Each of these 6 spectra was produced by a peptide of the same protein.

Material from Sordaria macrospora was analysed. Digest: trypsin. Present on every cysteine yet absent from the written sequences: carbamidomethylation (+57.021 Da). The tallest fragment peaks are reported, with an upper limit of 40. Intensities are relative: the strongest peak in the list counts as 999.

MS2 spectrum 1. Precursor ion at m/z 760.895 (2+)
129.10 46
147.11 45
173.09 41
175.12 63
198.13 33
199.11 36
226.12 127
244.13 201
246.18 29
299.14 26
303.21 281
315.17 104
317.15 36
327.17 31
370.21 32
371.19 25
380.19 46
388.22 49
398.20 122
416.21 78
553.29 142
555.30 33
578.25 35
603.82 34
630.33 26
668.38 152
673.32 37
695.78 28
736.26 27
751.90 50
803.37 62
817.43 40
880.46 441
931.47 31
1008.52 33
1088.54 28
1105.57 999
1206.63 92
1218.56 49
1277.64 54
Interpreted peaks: 173.09 = int(AT) | 175.12 = y1 | 199.11 = int(TP) | 226.12 = b3-18 | 244.13 = b3 | 303.21 = y2 | 315.17 = b4 | 327.17 = int(TPQ) | 388.22 = a5 | 398.20 = b5-18 | 416.21 = b5 | 553.29 = y9^2+ | 555.30 = y4 | 578.25 = int(PDLHD) | 603.82 = y10^2+ | 630.33 = y11-18^2+ | 668.38 = y5 | 751.90 = parent-18^2+ | 880.46 = y7 | 1008.52 = y8 | 1088.54 = y9-17 | 1105.57 = y9 | 1206.63 = y10 | 1218.56 = b12
Best hit: SGVATPQPDLHDKR
Reliability: 99%

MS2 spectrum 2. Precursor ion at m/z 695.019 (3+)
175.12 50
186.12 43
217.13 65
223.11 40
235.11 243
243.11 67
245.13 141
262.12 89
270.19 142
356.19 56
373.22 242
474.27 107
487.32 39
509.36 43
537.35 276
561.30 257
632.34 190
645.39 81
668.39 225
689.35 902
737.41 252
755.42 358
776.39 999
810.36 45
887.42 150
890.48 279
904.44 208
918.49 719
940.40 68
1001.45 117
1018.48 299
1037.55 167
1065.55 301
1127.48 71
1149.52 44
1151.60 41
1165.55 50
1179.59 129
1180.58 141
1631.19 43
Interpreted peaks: 175.12 = y1 | 243.11 = int(NQ) | 262.12 = int(FN) | 270.19 = b2 | 356.19 = y3-17 | 373.22 = y3 | 474.27 = y4 | 509.36 = a5 | 537.35 = b5 | 561.30 = y5 | 632.34 = y6 | 668.39 = b6 | 689.35 = y7 | 737.41 = b7-18 | 755.42 = b7 | 776.39 = y8 | 887.42 = y9-17 | 890.48 = a8 | 904.44 = y9 | 918.49 = b8 | 1001.45 = y10-17 | 1018.48 = y10 | 1065.55 = b9 | 1151.60 = a10 | 1165.55 = y11 | 1179.59 = b10
Best hit: RLPGIMSYFNQSGASTPTR
Reliability: 99%

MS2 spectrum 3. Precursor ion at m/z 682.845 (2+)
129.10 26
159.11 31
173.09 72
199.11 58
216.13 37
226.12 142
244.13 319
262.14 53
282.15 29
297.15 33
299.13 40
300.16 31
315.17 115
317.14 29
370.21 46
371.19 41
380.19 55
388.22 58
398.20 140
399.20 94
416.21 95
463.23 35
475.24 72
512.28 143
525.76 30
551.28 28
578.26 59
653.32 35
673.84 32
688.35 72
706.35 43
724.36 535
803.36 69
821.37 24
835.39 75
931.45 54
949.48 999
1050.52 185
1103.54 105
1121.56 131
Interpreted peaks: 129.10 = y1-18 | 173.09 = int(AT) | 199.11 = int(TP) | 216.13 = a3 | 226.12 = b3-18 | 244.13 = b3 | 262.14 = y2 | 297.15 = b4-18 | 315.17 = b4 | 388.22 = a5 | 398.20 = b5-18 | 399.20 = y3 | 416.21 = b5 | 463.23 = int(PDLH) | 475.24 = y8^2+ | 512.28 = y4 | 525.76 = y9^2+ | 551.28 = int(PQPDL) | 578.26 = int(PDLHD) | 673.84 = parent-18^2+ | 688.35 = int(PQPDLH) | 706.35 = y6-18 | 724.36 = y6 | 835.39 = b9-18 | 931.45 = y8-18 | 949.48 = y8 | 1050.52 = y9 | 1103.54 = b11 | 1121.56 = y10
Best hit: SGVATPQPDLHDK
Reliability: 99%

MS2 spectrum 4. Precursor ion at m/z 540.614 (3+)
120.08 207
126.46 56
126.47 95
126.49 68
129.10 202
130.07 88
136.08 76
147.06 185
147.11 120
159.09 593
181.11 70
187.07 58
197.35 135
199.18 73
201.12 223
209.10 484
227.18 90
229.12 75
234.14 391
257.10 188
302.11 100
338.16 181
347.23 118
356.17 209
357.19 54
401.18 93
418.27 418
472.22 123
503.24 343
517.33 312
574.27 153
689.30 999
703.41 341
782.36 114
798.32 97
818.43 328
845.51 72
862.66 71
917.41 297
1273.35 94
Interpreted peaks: 120.08 = F immonium | 129.10 = y1-18 | 147.11 = y1 | 159.09 = W immonium | 181.11 = a2 | 187.07 = int(AD) | 201.12 = y4-17^2+ | 209.10 = b2 | 229.12 = int(DI) | 234.14 = y2 | 302.11 = int(DW) | 338.16 = b3-18 | 347.23 = y3 | 356.17 = b3 | 357.19 = int(WVA) | 401.18 = int(DWV) | 418.27 = y4 | 472.22 = int(DWVA) | 503.24 = b4 | 517.33 = y5 | 574.27 = b5 | 689.30 = b6 | 703.41 = y6 | 818.43 = y7 | 917.41 = b8
Best hit: HAFFADIDWVALSK
Reliability: 99%

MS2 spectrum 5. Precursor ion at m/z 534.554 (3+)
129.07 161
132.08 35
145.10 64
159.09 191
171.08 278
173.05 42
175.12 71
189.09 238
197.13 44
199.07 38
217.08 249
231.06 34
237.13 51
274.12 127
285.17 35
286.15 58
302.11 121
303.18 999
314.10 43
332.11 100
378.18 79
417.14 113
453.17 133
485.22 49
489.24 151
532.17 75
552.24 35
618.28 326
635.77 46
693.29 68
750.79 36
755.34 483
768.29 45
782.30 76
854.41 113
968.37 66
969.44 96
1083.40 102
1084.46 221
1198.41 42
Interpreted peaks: 159.09 = W immonium | 175.12 = y1 | 189.09 = a2 | 199.07 = b2-18 | 217.08 = b2 | 231.06 = int(DD) | 237.13 = int(VH) | 274.12 = int(DW-28) | 285.17 = y2-18 | 286.15 = y2-17 | 302.11 = int(DW) | 303.18 = y2 | 314.10 = b3-18 | 332.11 = b3 | 378.18 = y6^2+ | 417.14 = int(DDW) | 453.17 = int(HEAD) | 485.22 = y8^2+ | 489.24 = y4 | 532.17 = int(DDWD) | 618.28 = y5 | 635.77 = y10^2+ | 693.29 = y11^2+ | 750.79 = y12^2+ | 755.34 = y6 | 854.41 = y7 | 969.44 = y8 | 1084.46 = y9
Best hit: TDDWDDVHEADQR
Reliability: 99%

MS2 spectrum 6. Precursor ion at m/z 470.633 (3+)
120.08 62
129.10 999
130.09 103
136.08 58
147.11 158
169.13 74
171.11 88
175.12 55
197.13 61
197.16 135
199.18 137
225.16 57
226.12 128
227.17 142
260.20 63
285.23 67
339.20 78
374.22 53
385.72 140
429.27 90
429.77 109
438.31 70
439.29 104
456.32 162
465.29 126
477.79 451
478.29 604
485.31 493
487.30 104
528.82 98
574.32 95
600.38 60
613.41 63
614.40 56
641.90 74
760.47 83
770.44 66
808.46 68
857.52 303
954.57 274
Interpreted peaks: 120.08 = F immonium | 129.10 = y1-18 | 130.09 = y1-17 | 147.11 = y1 | 169.13 = b3-18^2+ | 199.18 = int(LI-28) | 225.16 = b2-17 | 226.12 = int(PQ) | 227.17 = int(LI) | 260.20 = y2 | 339.20 = int(PQL) | 429.27 = y7^2+ | 438.31 = b4-18 | 439.29 = b4-17 | 456.32 = b4 | 477.79 = y8^2+ | 485.31 = y4 | 613.41 = y5 | 760.47 = y6 | 857.52 = y7 | 954.57 = y8
Best hit: KLITPPFKPQLK
Reliability: 99%

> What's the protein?
non-specific serine/threonine protein kinase (SMACR_02921, A0A8S8ZXD3).

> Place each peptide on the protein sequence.
SGVATPQPDLHDK (28-40), SGVATPQPDLHDKR (28-41), RLPGIMSYFNQSGASTPTR (41-59), HAFFADIDWVALSK (557-570), KLITPPFKPQLK (571-582), TDDWDDVHEADQR (666-678).

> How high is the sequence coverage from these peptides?
71/704 residues (10%).